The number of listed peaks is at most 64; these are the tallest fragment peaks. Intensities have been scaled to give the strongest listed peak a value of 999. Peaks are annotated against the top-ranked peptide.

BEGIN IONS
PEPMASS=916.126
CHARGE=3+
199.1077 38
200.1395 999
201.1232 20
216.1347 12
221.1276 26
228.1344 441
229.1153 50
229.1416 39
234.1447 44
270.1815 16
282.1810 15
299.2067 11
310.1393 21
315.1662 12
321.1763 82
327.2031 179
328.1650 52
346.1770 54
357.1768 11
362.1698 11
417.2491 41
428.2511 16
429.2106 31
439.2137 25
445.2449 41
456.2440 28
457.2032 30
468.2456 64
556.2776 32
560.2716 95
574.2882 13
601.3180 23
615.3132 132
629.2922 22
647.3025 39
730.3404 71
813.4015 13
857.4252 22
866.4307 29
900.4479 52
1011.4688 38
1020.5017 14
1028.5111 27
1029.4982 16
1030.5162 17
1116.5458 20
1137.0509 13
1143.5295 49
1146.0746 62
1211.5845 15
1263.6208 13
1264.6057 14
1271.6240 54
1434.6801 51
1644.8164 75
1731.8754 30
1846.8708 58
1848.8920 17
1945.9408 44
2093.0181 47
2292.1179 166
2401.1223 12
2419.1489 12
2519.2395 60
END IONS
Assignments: 199.1077: PT internal | 200.1395: a2 | 216.1347: y2-H2O | 228.1344: b2 | 234.1447: y2 | 299.2067: a3 | 321.1763: y3 | 327.2031: b3 | 328.1650: PTF-H2O internal | 346.1770: PTF internal | 362.1698: FVD internal | 428.2511: a4 | 429.2106: KDQG internal | 445.2449: PTFV internal | 456.2440: b4 | 468.2456: y4 | 560.2716: PTFVD internal | 615.3132: y5 | 647.3025: PTFVDS internal | 730.3404: y6 | 857.4252: y15-H2O++ | 866.4307: y15++ | 900.4479: y8 | 1011.4688: y9-NH3 | 1028.5111: y9 | 1137.0509: y20-H2O++ | 1143.5295: y10 | 1146.0746: y20++ | 1271.6240: y11 | 1434.6801: y12 | 1644.8164: y14 | 1731.8754: y15 | 1846.8708: y16 | 1945.9408: y17 | 2093.0181: y18 | 2519.2395: y22
Proposed peptide: (+57.02)-GIVEPTFVDSPLYKDQGIDFFSSK [70%]
Measured neutral mass: 2745.356 Da

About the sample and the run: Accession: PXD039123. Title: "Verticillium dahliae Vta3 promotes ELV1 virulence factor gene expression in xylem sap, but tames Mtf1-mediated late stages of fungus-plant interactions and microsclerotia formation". The sample originates from Verticillium dahliae JR2. Sample conditions: strain: JR2; material: mycelium; medium: potato dextrose medium; time: 5 days growth; extract: GFP-Trap pull-down eluate. The proteins had been digested by trypsin. Tandem mass spectra were obtained on Q Exactive HF. Fragment peaks have been charge-reduced to 1+ wherever their charge could be determined.